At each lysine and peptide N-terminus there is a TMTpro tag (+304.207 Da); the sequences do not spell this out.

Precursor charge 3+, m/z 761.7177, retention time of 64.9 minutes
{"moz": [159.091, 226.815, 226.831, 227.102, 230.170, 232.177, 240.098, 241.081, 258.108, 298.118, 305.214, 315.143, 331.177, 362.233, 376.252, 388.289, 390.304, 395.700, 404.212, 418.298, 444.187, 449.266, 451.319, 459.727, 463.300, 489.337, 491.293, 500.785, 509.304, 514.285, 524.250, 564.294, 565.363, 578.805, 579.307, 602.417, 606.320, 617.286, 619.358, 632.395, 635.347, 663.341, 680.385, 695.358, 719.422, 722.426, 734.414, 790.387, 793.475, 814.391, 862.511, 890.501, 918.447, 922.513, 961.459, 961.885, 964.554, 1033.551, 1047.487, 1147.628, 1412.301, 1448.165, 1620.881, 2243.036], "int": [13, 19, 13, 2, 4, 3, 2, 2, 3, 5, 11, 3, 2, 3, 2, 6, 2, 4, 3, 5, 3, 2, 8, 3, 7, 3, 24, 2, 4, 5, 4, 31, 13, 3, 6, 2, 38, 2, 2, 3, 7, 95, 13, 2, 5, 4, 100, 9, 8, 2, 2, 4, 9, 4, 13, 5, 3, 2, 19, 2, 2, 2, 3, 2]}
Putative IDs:
- GSDPEQEWQEIDNK 0.99
Modified residues: only the fixed ones
Formula: C86[13C]14H153N21[15N]4O35
Monoisotopic mass: 2282.1312 Da
Error: +0.0 ppm
Order taken from the database: P4-E5, W8-Q9
Interpreted peaks:
| m/z | ion |
|---|---|
| 564.29 | b3+ |
| 1047.49 | b7+ |
| 680.39 | y3+ |
| 565.36 | y2+ |
| 961.46 | y13++ |
| 159.09 | immonium W |
| 305.21 | cleaved tag |
| 790.39 | b5+ |
| 918.45 | b6+ |
| 451.32 | y1+ |
| 793.48 | y4+ |
| 922.51 | y5+ |
| 362.23 | b1+ |
| 444.19 | QEW internal |
| 1033.55 | y6-NH3+ |
| 449.27 | b2+ |

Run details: Digest: trypsin. MS/MS acquired on Orbitrap Fusion Lumos.